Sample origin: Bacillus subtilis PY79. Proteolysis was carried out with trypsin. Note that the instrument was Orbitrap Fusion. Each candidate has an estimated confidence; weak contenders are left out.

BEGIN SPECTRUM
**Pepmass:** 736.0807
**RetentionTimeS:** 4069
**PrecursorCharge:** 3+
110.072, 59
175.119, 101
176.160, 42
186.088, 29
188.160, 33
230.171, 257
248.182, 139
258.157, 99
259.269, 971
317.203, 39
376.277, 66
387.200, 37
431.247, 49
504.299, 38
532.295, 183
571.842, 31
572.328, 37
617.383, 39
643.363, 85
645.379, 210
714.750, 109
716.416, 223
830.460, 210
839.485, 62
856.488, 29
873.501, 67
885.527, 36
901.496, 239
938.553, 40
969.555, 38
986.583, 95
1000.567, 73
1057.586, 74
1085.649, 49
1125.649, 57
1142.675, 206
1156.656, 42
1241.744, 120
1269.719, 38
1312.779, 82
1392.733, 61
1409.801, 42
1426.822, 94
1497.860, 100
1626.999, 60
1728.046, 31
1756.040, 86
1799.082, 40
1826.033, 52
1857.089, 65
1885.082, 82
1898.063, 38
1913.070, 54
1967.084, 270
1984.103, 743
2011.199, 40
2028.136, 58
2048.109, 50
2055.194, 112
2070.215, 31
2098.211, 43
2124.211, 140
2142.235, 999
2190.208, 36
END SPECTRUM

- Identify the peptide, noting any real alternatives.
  {"[+229.1629]-SNTLANAVGVLK[+229.1629]EEM[+15.9949]R": "secure"}

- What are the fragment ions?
  175.119: y1, 230.171: whole tag, 258.157: y2-CH4SO, 317.203: b1, 387.200: y3-CH4SO, 431.247: b2, 504.299: a3, 532.295: b3, 617.383: a4, 645.379: b4, 714.750: precursor-CH4SO^3, 716.416: b5, 830.460: b6, 873.501: a7, 901.496: b7, 986.583: y6-CH4SO, 1000.567: b8, 1057.586: b9, 1085.649: y7-CH4SO, 1142.675: y8-CH4SO, 1156.656: b10, 1241.744: y9-CH4SO, 1312.779: y10-CH4SO, 1426.822: y11-CH4SO, 1497.860: y12-CH4SO, 1626.999: b12, 1728.046: a13, 1756.040: b13, 1826.033: y15-CH4SO, 1857.089: a14, 1885.082: b14

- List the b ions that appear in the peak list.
  b1, b2, b3, b4, b5, b6, b7, b8, b9, b10, b12, b13 and b14.

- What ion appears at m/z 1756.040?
  For m/z 1756.040, the assignment is b13: the first 13 residues (SNTLANAVGVLKE), charge 1+.

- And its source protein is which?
  Methylenetetrahydrofolate--tRNA-(uracil-5-)-methyltransferase TrmFO (trmFO, P39815), residues 59 to 74.